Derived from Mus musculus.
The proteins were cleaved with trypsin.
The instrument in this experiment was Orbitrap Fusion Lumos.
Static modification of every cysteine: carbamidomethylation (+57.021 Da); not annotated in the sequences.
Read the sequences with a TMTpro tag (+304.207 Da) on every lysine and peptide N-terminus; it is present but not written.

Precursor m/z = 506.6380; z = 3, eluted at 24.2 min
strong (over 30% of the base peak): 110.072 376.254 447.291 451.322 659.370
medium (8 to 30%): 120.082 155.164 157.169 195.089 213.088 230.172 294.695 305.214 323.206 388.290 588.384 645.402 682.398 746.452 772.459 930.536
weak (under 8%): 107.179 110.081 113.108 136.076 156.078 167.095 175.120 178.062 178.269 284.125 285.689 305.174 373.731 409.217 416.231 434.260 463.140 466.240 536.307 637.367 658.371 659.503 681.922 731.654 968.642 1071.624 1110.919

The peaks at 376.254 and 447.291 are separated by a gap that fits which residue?
The gap comes to 71.037. The residue that fits is alanine (A), residue mass 71.037.

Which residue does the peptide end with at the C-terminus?
It is lysine (K).

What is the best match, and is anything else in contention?
AAPDITGHK
Conf.: 99%

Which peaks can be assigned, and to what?
110.072 is immonium H | 167.095 is internal-GH-CO | 195.089 is internal-GH | 213.088 is internal-PD | 284.125 is internal-APD | 294.695 is y2 2+ | 305.214 is whole tag | 323.206 is y3 2+ | 373.731 is y4 2+ | 376.254 is b1 | 447.291 is b2 | 451.322 is y1 | 536.307 is y7 2+ | 588.384 is y2 | 645.402 is y3 | 659.370 is b4 | 746.452 is y4 | 772.459 is b5 | 930.536 is b7 | 1071.624 is y7

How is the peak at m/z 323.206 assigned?
m/z 323.206 = y3 2+; the last 3 residues (GHK), charge 2+.

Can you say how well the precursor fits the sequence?
Calculation gives m/z 506.6359, hence an error of +4.1 ppm.

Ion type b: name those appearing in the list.
b1, b2, b4, b5 and b7.

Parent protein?
Neuroplastin (Nptn, P97300), residues 235 to 243.